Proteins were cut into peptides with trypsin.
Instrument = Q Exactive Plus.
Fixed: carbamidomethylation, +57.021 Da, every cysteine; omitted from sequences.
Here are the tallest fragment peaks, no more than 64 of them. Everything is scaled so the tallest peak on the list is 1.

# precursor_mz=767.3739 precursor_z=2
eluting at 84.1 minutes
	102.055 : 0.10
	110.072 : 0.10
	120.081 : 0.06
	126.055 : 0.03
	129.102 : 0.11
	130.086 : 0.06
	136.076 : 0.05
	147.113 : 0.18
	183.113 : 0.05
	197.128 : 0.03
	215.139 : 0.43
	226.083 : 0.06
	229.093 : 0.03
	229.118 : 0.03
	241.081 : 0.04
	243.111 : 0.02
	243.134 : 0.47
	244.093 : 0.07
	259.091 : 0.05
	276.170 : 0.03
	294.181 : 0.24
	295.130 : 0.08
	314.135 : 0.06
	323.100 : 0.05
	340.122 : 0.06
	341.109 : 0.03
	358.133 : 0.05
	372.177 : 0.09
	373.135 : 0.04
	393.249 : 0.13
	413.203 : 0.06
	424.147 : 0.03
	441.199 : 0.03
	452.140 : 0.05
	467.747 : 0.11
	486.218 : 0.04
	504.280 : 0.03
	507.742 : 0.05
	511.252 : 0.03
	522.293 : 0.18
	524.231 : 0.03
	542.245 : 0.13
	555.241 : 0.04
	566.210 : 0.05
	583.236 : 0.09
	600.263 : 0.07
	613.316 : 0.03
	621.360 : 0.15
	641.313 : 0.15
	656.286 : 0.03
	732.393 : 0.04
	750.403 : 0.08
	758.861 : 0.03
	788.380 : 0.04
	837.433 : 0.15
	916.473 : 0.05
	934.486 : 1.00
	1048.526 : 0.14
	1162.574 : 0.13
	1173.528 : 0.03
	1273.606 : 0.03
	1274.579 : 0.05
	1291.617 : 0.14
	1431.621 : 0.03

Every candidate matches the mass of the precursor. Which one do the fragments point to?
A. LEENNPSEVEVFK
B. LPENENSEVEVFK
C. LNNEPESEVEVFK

A - LEENNPSEVEVFK.

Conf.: almost certain
Matched peaks: 102.055 = imm(E) | 120.081 = imm(F) | 129.102 = y1-H2O | 130.086 = y1-NH3 | 147.113 = y1 | 215.139 = a2 | 226.083 = int. EN-H2O | 229.093 = int. NN | 229.118 = int. EV | 241.081 = int. EE-H2O | 243.134 = b2 | 244.093 = int. EN | 259.091 = int. EE | 276.170 = y2-H2O | 294.181 = y2 | 314.135 = int. PSE | 340.122 = int. ENN-H2O | 358.133 = int. ENN | 372.177 = b3 | 373.135 = int. EEN | 393.249 = y3 | 413.203 = int. PSEV | 467.747 = y8 2+ | 486.218 = b4 | 504.280 = y4-H2O | 522.293 = y4 | 542.245 = int. PSEVE | 583.236 = b5-NH3 | 600.263 = b5 | 621.360 = y5 | 641.313 = int. PSEVEV | 732.393 = y6-H2O | 750.403 = y6 | 758.861 = prec-NH3 2+ | 837.433 = y7 | 916.473 = y8-H2O | 934.486 = y8 | 1048.526 = y9 | 1162.574 = y10 | 1273.606 = y11-H2O | 1274.579 = y11-NH3 | 1291.617 = y11